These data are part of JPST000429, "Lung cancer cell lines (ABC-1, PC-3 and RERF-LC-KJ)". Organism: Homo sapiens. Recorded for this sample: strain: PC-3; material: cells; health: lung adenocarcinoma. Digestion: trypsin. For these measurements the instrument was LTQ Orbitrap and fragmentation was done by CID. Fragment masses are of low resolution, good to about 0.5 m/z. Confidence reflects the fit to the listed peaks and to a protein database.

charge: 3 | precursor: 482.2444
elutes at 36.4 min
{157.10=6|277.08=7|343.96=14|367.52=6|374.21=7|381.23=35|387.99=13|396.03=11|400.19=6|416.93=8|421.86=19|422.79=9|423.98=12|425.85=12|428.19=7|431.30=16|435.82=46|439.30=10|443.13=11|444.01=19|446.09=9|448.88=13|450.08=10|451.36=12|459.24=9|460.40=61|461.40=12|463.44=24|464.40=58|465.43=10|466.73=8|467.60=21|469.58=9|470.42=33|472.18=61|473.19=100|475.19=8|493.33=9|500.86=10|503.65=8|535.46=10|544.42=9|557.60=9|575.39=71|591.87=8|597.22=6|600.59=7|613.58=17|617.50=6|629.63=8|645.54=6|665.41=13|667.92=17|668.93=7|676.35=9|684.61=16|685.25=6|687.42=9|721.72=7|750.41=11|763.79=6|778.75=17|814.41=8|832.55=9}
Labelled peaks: 814.41 -> y(8)-NH3
Shortlist:
1. WWKLSENGAPEK, probability 0.40